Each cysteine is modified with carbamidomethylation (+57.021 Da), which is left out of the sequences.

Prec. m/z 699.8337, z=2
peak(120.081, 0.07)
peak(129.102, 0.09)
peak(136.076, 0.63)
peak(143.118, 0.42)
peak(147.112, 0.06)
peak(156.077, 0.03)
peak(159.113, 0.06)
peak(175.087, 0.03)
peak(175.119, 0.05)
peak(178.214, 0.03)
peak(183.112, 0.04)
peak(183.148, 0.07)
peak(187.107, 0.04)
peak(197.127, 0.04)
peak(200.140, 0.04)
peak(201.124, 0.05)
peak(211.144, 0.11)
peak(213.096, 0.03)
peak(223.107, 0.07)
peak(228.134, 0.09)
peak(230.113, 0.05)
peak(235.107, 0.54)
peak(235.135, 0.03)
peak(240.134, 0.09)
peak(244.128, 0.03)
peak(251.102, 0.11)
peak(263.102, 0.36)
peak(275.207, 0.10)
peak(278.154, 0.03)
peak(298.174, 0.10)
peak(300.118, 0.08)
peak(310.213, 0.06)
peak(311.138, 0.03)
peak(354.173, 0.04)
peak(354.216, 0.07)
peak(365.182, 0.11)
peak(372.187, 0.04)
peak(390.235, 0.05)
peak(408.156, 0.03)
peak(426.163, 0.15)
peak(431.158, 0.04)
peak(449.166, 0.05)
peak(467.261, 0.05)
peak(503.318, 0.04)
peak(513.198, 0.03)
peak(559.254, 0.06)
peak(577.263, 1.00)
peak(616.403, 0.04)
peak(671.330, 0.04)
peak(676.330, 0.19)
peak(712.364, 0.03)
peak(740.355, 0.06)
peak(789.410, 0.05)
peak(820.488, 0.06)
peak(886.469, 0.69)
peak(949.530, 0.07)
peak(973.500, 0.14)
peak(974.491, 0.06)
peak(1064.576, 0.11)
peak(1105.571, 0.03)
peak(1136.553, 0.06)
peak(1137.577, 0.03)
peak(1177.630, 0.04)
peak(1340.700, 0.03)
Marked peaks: immonium F 120.081 | y1-H2O 129.102 | immonium Y 136.076 | y1 147.112 | internal PL-CO 183.148 | internal VP 197.127 | internal PL 211.144 | internal YS-CO 223.107 | a2 235.107 | internal YS 251.102 | b2 263.102 | y2 278.154 | internal SPL 298.174 | internal PDS 300.118 | internal PLV 310.213 | internal FY 311.138 | y3 365.182 | b3-H2O 408.156 | b3 426.163 | internal PDSM 431.158 | b4 513.198 | y5-H2O 559.254 | y5 577.263 | y6 676.330 | y7 789.410 | y8 886.469 | y9 973.500 | y10 1136.553
Plausible peptides:
#1 DFYSPLVPDSMK (confidence 99%)
Molecular formula: C64H95N13O20S
Calculated monoisotopic mass: 1397.6537 Da
Precursor mass error: -0.6 ppm
Matched intensity: 70%
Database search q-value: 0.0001
Precursor neutral mass: 1397.653 Da
Residues the ladder does not order: D1-F2, P8-D9

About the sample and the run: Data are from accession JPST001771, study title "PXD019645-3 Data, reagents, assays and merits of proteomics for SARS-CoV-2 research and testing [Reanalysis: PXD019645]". Recorded for this sample: material: cells. The protein sample was treated with trypsin for digestion. The instrument used was Orbitrap Fusion Lumos.